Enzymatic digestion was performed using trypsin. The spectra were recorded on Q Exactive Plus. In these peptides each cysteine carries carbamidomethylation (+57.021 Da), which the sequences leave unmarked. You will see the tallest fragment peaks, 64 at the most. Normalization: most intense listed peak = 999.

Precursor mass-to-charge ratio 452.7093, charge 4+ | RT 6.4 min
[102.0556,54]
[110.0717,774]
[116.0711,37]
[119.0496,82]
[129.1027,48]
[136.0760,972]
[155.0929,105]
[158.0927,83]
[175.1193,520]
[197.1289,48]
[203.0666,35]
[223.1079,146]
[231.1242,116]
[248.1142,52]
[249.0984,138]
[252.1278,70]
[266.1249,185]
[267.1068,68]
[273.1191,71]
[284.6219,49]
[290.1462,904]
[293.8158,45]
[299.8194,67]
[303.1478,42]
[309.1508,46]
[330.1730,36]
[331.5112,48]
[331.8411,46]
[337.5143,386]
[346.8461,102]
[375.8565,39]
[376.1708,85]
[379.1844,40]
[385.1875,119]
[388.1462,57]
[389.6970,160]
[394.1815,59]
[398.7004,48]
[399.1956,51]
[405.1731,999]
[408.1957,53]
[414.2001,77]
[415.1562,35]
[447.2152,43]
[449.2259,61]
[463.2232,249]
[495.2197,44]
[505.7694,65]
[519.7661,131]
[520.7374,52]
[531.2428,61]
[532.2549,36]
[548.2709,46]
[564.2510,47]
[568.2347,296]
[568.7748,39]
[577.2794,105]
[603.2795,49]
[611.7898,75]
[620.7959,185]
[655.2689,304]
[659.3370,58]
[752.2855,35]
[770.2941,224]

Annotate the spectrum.
y1 (175.1193), y2 (290.1462), y3 (405.1731), y4 (568.2347), y4²⁺ (284.6219), y5 (655.2689), y6 (770.2941), b2 (266.1249), b3 (394.1815), b4 (531.2428), b5 (659.3370), b5²⁺ (330.1730), b6²⁺ (398.7004), b7²⁺ (463.2232), b7³⁺ (309.1508), b8²⁺ (519.7661), b8³⁺ (346.8461), b9²⁺ (577.2794), b9³⁺ (385.1875), b10²⁺ (620.7959), b10³⁺ (414.2001), y1-NH3 (158.0927), y2-NH3 (273.1191), y3-NH3 (388.1462), y6-H2O (752.2855), b2-H2O (248.1142), b2-NH3 (249.0984), b3-H2O (376.1708), b6-H2O²⁺ (389.6970), b10-H2O²⁺ (611.7898), p³⁺ (603.2795), DS internal (203.0666), HE internal (267.1068), HEID internal (495.2197), imm E (102.0556), imm H (110.0717), imm Y (136.0760)

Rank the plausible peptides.
HQQHKHEIDSYDDR 99%

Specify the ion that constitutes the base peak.
The ion y3 accounts for m/z 405.1731: the last 3 residues (DDR), charge 1+.